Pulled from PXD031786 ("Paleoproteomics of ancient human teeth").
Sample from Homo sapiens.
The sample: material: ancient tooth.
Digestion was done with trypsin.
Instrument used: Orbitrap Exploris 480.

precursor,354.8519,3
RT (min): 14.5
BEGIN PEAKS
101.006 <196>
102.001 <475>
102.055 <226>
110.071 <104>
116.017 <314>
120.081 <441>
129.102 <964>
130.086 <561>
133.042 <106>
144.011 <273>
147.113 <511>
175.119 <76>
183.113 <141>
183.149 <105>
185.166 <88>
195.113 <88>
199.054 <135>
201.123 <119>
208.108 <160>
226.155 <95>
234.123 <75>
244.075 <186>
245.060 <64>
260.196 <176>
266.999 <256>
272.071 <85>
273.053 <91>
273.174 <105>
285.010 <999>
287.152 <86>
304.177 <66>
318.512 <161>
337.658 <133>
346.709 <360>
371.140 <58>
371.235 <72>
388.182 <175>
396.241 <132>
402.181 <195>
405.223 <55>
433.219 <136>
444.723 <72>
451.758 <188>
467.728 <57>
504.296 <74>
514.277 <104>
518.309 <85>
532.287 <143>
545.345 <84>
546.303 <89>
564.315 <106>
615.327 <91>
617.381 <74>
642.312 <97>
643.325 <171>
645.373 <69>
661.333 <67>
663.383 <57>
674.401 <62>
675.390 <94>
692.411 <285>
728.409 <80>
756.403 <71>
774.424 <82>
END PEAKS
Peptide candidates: {"C(+57.02)E(-18.01)VFRELK": "90%"}
Modifications: carbamidomethylation on C1 and dehydration on E2; Monoisotopic mass: 1061.5328 Da; Matched intensity: 49%; From protein: Alpha-lactalbumin (LALBA, P00711); Protein positions: 25-32; Measured neutral mass: 1061.534 Da; Residues the ladder does not order: none
Peak labels:
mz,ion
147.113,y1
260.196,y2
545.345,y4
273.174,y4++
692.411,y5
346.709,y5++
396.241,y6++
451.758,y7++
272.071,b2
371.140,b3
337.658,b5++
402.181,b6++
129.102,y1-H2O
130.086,y1-NH3
371.235,y3-H2O
674.401,y5-H2O
675.390,y5-NH3
133.042,a1
244.075,a2
433.219,internal FRE
514.277,internal E(-18.01)VFR
532.287,internal VFRE
546.303,internal FREL
102.055,imm(E)
120.081,imm(F)